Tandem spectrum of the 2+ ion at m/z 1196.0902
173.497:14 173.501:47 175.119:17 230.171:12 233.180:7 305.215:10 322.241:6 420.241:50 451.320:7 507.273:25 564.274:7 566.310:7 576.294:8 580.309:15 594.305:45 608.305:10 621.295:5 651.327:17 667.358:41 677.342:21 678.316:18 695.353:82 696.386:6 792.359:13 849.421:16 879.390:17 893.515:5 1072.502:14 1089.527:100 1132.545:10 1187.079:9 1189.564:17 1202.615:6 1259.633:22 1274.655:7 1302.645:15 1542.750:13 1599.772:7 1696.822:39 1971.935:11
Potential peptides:
1. (tmtpro)-DSSTPGPGEGIPLSNGGGGSTSR [firm]
Mods: a TMTpro tag on the N-terminus | Molecular formula: C91[13C]7H160N28[15N]2O39 | Precursor error: +1.0 ppm | Source protein: Double-stranded RNA-specific editase 1 (Adarb1, P51400) | Location: 29-51 | Species: Rattus norvegicus | Order taken from the database: P7-E9, P12-L13, G18-S22
Fragment matches: 175.119 = y1 | 305.215 = whole tag | 420.241 = b1 | 507.273 = b2 | 564.274 = y6 | 566.310 = a3 | 576.294 = b3-H2O | 594.305 = b3 | 621.295 = y7 | 667.358 = a4 | 677.342 = b4-H2O | 678.316 = y8 | 695.353 = b4 | 792.359 = y9 | 849.421 = b6 | 879.390 = y10 | 1072.502 = y12-NH3 | 1089.527 = y12 | 1132.545 = b9 | 1187.079 = precursor-H2O^2 | 1189.564 = b10 | 1202.615 = y13 | 1259.633 = y14 | 1274.655 = a11 | 1302.645 = b11 | 1542.750 = y17 | 1599.772 = y18 | 1696.822 = y19 | 1971.935 = y22

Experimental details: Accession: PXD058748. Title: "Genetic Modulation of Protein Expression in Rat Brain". Organism: Rattus norvegicus. The enzyme used for digestion was trypsin. Run on Orbitrap Fusion, fragmented with HCD.